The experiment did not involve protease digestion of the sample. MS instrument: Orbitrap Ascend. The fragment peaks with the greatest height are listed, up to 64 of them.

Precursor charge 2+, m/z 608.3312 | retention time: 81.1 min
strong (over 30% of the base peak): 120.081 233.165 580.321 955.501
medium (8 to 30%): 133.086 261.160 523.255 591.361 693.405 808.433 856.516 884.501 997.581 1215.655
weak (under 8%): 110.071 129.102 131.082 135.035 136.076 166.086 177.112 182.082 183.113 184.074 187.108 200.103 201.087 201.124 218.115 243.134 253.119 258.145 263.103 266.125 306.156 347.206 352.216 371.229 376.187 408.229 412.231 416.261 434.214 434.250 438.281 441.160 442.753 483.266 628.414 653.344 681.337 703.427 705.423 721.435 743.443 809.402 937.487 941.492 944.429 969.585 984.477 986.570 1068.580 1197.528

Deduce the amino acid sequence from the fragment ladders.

Since the precursor at m/z 608.3312 has charge 2+, its neutral mass is 1214.648 Da.

y ions, from the C-terminus, starting at water plus a proton (19.018):
y 412.231: +393.213 = a gap of unknown composition
y 483.266: +71.035 = A
y 580.321: +97.055 = P
y 693.405: +113.084 = L/I
y 808.433: +115.028 = D
y 955.501: +147.068 = F
y 1068.580: +113.079 = L/I
What is left from the last y ion to MH+: 147.08 = F

b ladder, starting at 1.007 for a proton, read from the N-terminus:
b2 261.160: +260.153 = a gap that could be F + L/I
b3 408.229: +147.069 = F
b4 523.255: +115.026 = D
b 941.492: +418.237 = a gap of unknown composition
MH+ minus water minus the last b ion: 256.15 = a gap that could be K + Q

From b 941.492, y 412.231 and the neutral mass: 137.06 = H

So far the sequence reads FLFDLPAH<256.15>, with masses in place of the unread parts. Any L could be I.

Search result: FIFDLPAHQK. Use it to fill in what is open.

QK weighs 256.154, for the gap of 256.15.
Total: 1214.645 Da calculated, 1214.648 Da from the precursor.

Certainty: firm, 99%
Peak identities: 412.23 (y3) | 483.27 (y4) | 580.32 (y5) | 693.41 (y6) | 347.21 (y6^2) | 808.43 (y7) | 955.50 (y8) | 1068.58 (y9) | 261.16 (b2) | 408.23 (b3) | 523.26 (b4) | 941.49 (b8) | 129.10 (y1-18) | 258.15 (y2-17) | 937.49 (y8-18) | 233.17 (a2) | 1215.66 (precursor) | 263.10 (int(FD)) | 266.13 (int(HQ)) | 306.16 (int(PAH)) | 376.19 (int(IFD)) | 434.21 (int(PAHQ)) | 110.07 (Imm-H) | 120.08 (Imm-F)